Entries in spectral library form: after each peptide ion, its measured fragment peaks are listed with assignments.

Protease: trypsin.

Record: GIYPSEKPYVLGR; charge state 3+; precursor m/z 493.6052
-----
103.1266   41
110.0714   67
116.0704   31
120.0804   74
129.1018   646
136.0754   999 "Y immonium"
141.0895   20
143.1177   337 "a2"
147.1038   153
159.0930   34
167.0810   32
169.1218   42
171.1096   104
174.1579   100
175.1146   43
183.1130   28
185.1016   80
189.0868   15
199.1077   23
201.1023   37
217.0943   25
240.1350   91
244.1372   27
246.1482   29
261.1327   51
274.1196   30
294.1822   46
296.1243   72 "int PSE-H2O"
314.1351   63 "int PSE"
327.1882   28
331.1957   74
345.2130   80
352.7089   29 "y6^2"
397.2039   20
411.2229   40
422.2452   24
442.2319   59 "int PSEK"
469.2854   50
476.2502   127
485.2701   50
565.3057   35
587.2932   28
605.2933   23
607.3562   61 "y5"
638.3408   23
646.3381   94 "y11-NH3^2"
656.3964   109
656.4036   38
668.3502   36
704.4088   849 "y6"
745.4086   60
758.4744   78
773.4145   23
812.3965   24
832.5054   150 "y7"
915.5017   56
932.4714   40
949.4803   33
961.5508   80 "y8"
985.5176   117
1048.5792   309 "y9"
1127.6057   36
1145.6329   632 "y10"
1308.6964   83 "y11"
-----
Estimated confidence: 0.99

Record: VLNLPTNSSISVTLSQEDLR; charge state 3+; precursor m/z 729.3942
-----
120.0784   137
129.1018   490
136.0739   293
159.1010   144
174.1580   297
175.1155   123
187.1350   166
201.1195   99
201.1345   105
213.1540   236
228.1338   162
230.1128   256
245.1133   492
262.1511   215
285.1575   92
288.1989   389 "y2"
289.1871   148
327.2031   510 "b3"
412.2934   111 "a4"
440.2859   111 "b4"
503.2602   115
517.2919   197
532.2742   115 "y4"
545.2878   122
547.3487   119
549.2838   115
553.4418   308
563.2997   173
567.2932   199
573.2856   132
581.3033   150
591.2946   353
595.2902   223
601.2898   92
609.3134   318
613.3027   170
619.2806   196
627.3632   200
637.3021   321
641.2891   350
643.3324   105
655.3090   211
659.3694   874
665.2935   167
669.3215   131
683.3071   257
711.2932   177
747.3625   999 "y6"
763.4824   96
790.4117   96
860.4482   432 "y7"
869.4415   103
908.4776   116 "b9-H2O"
961.4957   813 "y8"
1009.5352   120
1060.5640   192 "y9"
1147.5933   372 "y10"
1407.7445   222
1490.7905   142
1508.8069   96
1555.8914   133
1559.8813   164
1779.9950   148
1797.0156   129
-----
Estimated confidence: 0.99

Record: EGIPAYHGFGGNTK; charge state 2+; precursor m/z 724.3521
-----
110.0711   39 "H immonium"
129.1016   127 "y1-H2O"
136.0756   18 "Y immonium"
147.1106   45 "y1"
156.1295   12
159.0807   12
169.0848   119
171.1089   14
174.1591   40
187.0730   117 "b2"
248.1609   29 "y2"
254.1498   28
281.1879   44
300.1480   27
332.1609   35 "y7-NH3^2"
379.1969   17 "b4-H2O"
400.1587   12
419.2255   11 "y4"
441.2223   31
469.2193   36 "int PAYH"
476.2469   36 "y5"
518.2275   11
623.3150   44 "y6"
645.3561   22
662.3169   17
671.2896   10
673.3076   25 "int PAYHGF"
680.3358   251 "y7"
689.3020   12
730.3340   11
768.3669   12 "b7"
787.3483   18
799.3812   28 "y8-H2O"
817.3882   55
817.3951   211 "y8"
901.3912   47
901.3998   11
945.4233   14
945.4327   11
958.4348   10
963.4485   13
980.4589   162 "y9"
984.4291   26
1002.4374   25
1020.4606   18
1051.4933   65
1051.4969   81 "y10"
1113.5198   11
1130.5291   44
1130.5355   79 "y11-H2O"
1148.5494   999 "y11"
1261.6252   20 "y12"
1411.6868   16
1429.6870   56
1447.7419   105
-----
Estimated confidence: 0.99